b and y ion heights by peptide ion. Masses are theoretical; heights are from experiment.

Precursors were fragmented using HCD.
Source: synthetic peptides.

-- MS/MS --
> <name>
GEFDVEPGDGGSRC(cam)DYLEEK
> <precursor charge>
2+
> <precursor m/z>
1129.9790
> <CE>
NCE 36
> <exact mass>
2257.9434
|Peak m/z|Abund|ion|
|---:|---:|---:|
|1711.723|69|y(15)|
|1582.680|677|y(14)|
|1578.613|88|b(15)|
|1485.627|57|y(13)|
|1428.606|60|y(12)|
|1313.579|479|y(11)|
|1256.558|35|y(10)|
|1199.536|43|y(9)|
|1112.504|31|y(8)|
|956.403|38|y(7)|
|905.899|32|y(16)++|
|791.844|324|y(14)++|
|681.345|159|y(5)|
|677.278|30|b(6)|
|657.293|78|y(11)++|
|548.235|184|b(5)|
|518.282|138|y(4)|
|449.167|656|b(4)|
|405.198|167|y(3)|
|334.140|263|b(3)|
|276.155|319|y(2)|
|187.071|1000|b(2)|
|147.113|269|y(1)|

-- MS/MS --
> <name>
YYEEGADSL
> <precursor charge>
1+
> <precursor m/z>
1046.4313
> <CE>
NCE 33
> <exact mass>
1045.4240
|Peak m/z|Abund|ion|
|---:|---:|---:|
|591.262|39|y(6)|
|585.219|99|b(4)|
|462.219|57|y(5)|
|456.177|391|b(3)|
|334.161|68|y(3)|
|327.134|1000|b(2)|
|219.134|201|y(2)|
|132.102|37|y(1)|

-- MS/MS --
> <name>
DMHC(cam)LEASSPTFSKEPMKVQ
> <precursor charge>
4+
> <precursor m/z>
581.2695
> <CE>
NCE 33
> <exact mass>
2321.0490
|Peak m/z|Abund|ion|
|---:|---:|---:|
|1194.619|25|y(10)|
|1093.571|51|y(9)|
|946.503|78|y(8)|
|944.360|35|b(8)|
|857.328|145|b(7)|
|786.291|360|b(6)|
|768.890|122|y(14)++|
|733.371|159|y(13)++|
|731.376|106|y(6)|
|689.855|173|y(12)++|
|657.248|313|b(5)|
|646.339|755|y(11)++|
|602.333|524|y(5)|
|597.813|188|y(10)++|
|547.289|173|y(9)++|
|544.164|349|b(4)|
|505.280|83|y(4)|
|473.755|43|y(8)++|
|472.684|24|b(8)++|
|460.239|47|y(12)+++|
|431.229|309|y(11)+++|
|430.239|38|y(7)++|
|429.168|42|b(7)++|
|393.649|146|b(6)++|
|384.134|234|b(3)|
|374.240|172|y(3)|
|329.128|19|b(5)++|
|301.670|280|y(5)++|
|272.586|9|b(4)++|
|247.075|18|b(2)|
|246.145|319|y(2)|
|147.076|1000|y(1)|

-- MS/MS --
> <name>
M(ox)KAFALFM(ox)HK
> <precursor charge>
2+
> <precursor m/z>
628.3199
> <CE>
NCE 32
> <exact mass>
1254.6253
|Peak m/z|Abund|ion|
|---:|---:|---:|
|1108.597|68|y(9)|
|980.502|914|y(8)|
|972.468|69|b(8)|
|909.465|900|y(7)|
|825.433|107|b(7)|
|762.397|506|y(6)|
|691.360|306|y(5)|
|678.364|129|b(6)|
|578.276|298|y(4)|
|565.280|146|b(5)|
|554.802|160|y(9)++|
|494.243|189|b(4)|
|490.755|81|y(8)++|
|431.207|220|y(3)|
|347.175|935|b(3)|
|284.172|630|y(2)|
|283.144|49|b(5)++|
|276.138|1000|b(2)|
|147.113|534|y(1)|

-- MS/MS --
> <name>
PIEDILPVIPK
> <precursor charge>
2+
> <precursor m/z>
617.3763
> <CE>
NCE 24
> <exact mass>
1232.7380
|Peak m/z|Abund|ion|
|---:|---:|---:|
|1136.693|64|y(10)|
|1023.608|693|y(9)|
|990.587|260|b(9)|
|894.566|225|y(8)|
|877.503|158|b(8)|
|681.382|350|b(6)|
|666.455|221|y(6)|
|568.298|337|b(5)|
|553.371|399|y(5)|
|455.214|232|b(4)|
|357.250|97|y(3)|
|340.187|312|b(3)|
|244.166|1000|y(2)|
|211.144|779|b(2)|
|147.113|132|y(1)|

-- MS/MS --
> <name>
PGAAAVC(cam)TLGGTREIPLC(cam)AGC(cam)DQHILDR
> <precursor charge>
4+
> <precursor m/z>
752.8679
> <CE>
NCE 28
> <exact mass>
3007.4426
|Peak m/z|Abund|ion|
|---:|---:|---:|
|1554.715|109|y(13)|
|1454.742|32|b(15)|
|1344.578|157|y(11)|
|1321.136|78|y(23)++|
|1271.602|303|y(22)++|
|1191.586|258|y(21)++|
|1184.548|244|y(10)|
|1141.062|159|y(20)++|
|1114.516|195|b(22)++|
|1113.511|275|y(9)|
|1084.520|432|y(19)++|
|1056.514|247|b(12)|
|1056.489|247|y(8)|
|1056.010|104|y(18)++|
|1027.499|54|y(17)++|
|976.988|36|b(20)++|
|976.975|36|y(16)++|
|971.137|114|y(27)+++|
|952.130|77|y(26)+++|
|948.477|34|b(19)++|
|945.451|54|b(27)+++|
|928.451|145|y(25)+++|
|912.958|28|b(18)++|
|904.772|189|y(24)+++|
|896.458|172|y(7)|
|881.093|284|y(23)+++|
|869.414|26|b(25)+++|
|848.070|383|y(22)+++|
|832.943|72|b(17)++|
|831.719|67|b(24)+++|
|794.727|77|y(21)+++|
|781.432|163|y(6)|
|777.861|407|y(13)++|
|776.401|66|b(16)++|
|761.044|48|y(20)+++|
|727.875|250|b(15)++|
|723.349|60|y(19)+++|
|672.793|187|y(11)++|
|671.333|246|b(14)++|
|653.373|246|y(5)|
|627.292|46|b(7)|
|592.777|97|y(10)++|
|557.259|140|y(9)++|
|528.748|73|y(8)++|
|516.314|280|y(4)|
|467.261|257|b(6)|
|448.733|33|y(7)++|
|403.230|297|y(3)|
|391.219|28|y(6)++|
|368.193|611|b(5)|
|327.190|109|y(5)++|
|297.156|615|b(4)|
|290.146|165|y(2)|
|226.119|1000|b(3)|
|175.119|434|y(1)|
|155.081|730|b(2)|

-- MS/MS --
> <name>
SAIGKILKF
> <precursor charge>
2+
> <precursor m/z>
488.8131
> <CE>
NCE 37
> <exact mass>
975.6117
|Peak m/z|Abund|ion|
|---:|---:|---:|
|889.587|24|y(8)|
|818.550|313|y(7)|
|705.466|1000|y(6)|
|683.445|193|b(7)|
|648.444|133|y(5)|
|570.361|524|b(6)|
|520.349|216|y(4)|
|457.277|159|b(5)|
|445.297|69|y(8)++|
|409.779|242|y(7)++|
|407.265|431|y(3)|
|353.237|146|y(6)++|
|329.182|130|b(4)|
|324.726|46|y(5)++|
|294.181|911|y(2)|
|272.160|178|b(3)|
|166.086|661|y(1)|
|159.076|965|b(2)|